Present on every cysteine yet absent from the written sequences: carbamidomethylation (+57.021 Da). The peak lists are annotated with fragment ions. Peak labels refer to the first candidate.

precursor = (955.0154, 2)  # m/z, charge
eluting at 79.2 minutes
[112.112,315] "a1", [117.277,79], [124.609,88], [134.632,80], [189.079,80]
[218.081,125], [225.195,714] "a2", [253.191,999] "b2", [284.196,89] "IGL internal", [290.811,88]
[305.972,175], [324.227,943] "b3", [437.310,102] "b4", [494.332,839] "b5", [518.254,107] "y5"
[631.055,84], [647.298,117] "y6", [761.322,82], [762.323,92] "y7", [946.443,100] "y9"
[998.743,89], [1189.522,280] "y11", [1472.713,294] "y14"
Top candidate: [Delta:H(2)C(2)]-ILAIGLINEALDEGDAQK
P(correct): 0.90
Modified residues: an acetaldehyde adduct on the N-terminus; Calculated mass: 1908.0204 Da; Precursor mass error: -2.2 ppm; Bond coverage: 9 of 17; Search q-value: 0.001; Protein match: Ras GTPase-activating-like protein IQGAP1 (IQGAP1, P46940); Location: 539-556; Taxon: Homo sapiens; Observed mass: 1908.016 Da

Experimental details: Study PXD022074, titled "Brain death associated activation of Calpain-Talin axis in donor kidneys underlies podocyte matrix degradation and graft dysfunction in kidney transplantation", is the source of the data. The biological source of the sample is Homo sapiens. Experimental condition: run type: fraction series; material: kidney cortex biopsy, pooled; fraction: gel slice 05. Digestion: trypsin. Note that the instrument was Q Exactive HF.